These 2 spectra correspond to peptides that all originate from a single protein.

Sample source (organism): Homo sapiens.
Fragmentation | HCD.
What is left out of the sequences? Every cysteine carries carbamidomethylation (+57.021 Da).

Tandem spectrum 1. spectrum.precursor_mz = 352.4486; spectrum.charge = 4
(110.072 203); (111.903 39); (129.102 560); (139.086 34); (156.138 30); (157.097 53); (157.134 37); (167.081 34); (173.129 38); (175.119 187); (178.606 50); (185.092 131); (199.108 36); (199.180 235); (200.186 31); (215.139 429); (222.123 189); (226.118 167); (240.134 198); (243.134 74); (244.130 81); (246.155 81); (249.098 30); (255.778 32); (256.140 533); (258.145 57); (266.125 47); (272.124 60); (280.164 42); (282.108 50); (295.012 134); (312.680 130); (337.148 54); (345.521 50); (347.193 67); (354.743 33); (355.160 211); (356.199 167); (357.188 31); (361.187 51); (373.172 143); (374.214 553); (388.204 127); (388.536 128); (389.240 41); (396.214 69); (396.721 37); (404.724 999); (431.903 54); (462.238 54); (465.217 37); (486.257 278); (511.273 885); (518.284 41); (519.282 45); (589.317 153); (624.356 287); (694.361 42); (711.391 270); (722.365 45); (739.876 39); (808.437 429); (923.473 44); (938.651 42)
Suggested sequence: ILEKDPSIHQAR (almost certain)
Peak labels: 110.072 [Imm-H]; 157.097 [internal-PS-CO]; 167.081 [internal-PS-H2O]; 175.119 [y1]; 185.092 [internal-PS]; 199.180 [a2]; 215.139 [internal-LE-CO]; 240.134 [internal-EK-H2O]; 243.134 [internal-LE]; 244.130 [internal-KD]; 246.155 [y2]; 256.140 [y4++]; 258.145 [internal-EK]; 266.125 [internal-HQ]; 312.680 [y5++]; 347.193 [y6-H2O++]; 355.160 [internal-EKD-H2O]; 356.199 [y6++]; 357.188 [y3-NH3]; 373.172 [internal-EKD]; 374.214 [y3]; 396.214 [y7-NH3++]; 404.724 [y7++]; 431.903 [y11+++]; 462.238 [y8++]; 486.257 [internal-LEKD]; 511.273 [y4]; 624.356 [y5]; 694.361 [y6-NH3]; 711.391 [y6]; 808.437 [y7]; 923.473 [y8]

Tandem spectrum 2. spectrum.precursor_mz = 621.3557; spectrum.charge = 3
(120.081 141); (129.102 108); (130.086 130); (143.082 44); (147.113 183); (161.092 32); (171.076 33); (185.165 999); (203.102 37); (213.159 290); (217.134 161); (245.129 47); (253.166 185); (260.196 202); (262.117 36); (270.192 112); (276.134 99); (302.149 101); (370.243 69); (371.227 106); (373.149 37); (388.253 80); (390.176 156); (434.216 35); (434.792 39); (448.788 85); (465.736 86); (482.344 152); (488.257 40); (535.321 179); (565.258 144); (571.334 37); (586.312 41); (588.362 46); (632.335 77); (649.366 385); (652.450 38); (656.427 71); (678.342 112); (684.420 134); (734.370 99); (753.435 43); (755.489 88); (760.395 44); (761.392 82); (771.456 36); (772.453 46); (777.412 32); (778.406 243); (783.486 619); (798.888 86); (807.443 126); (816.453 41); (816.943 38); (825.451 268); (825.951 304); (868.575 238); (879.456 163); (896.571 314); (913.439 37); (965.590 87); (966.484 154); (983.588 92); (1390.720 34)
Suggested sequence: LVLRPFGLSTENFQIK (almost certain)
Peak labels: 120.081 [Imm-F]; 129.102 [y1-H2O]; 130.086 [y1-NH3]; 147.113 [y1]; 185.165 [a2]; 213.159 [b2]; 217.134 [internal-PF-CO]; 245.129 [internal-PF]; 260.196 [y2]; 262.117 [internal-NF]; 270.192 [internal-LR]; 276.134 [internal-FQ]; 302.149 [internal-PFG]; 370.243 [y3-H2O]; 371.227 [y3-NH3]; 388.253 [y3]; 390.176 [internal-NFQ]; 448.788 [b8++]; 482.344 [b4]; 535.321 [y4]; 632.335 [y5-NH3]; 649.366 [y5]; 755.489 [a7]; 760.395 [y6-H2O]; 778.406 [y6]; 783.486 [b7]; 816.453 [y14-H2O++]; 816.943 [y14-NH3++]; 825.451 [y14++]; 825.951 [y14++ isotope]; 868.575 [a8]; 879.456 [y7]; 896.571 [b8]; 965.590 [b9-H2O]; 966.484 [y8]

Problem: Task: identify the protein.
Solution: Tetratricopeptide repeat protein 1 (TTC1, Q99614).

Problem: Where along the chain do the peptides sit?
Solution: ILEKDPSIHQAR (215-226), LVLRPFGLSTENFQIK (257-272).

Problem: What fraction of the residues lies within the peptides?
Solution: Together they cover 28 out of 292 residues (10%).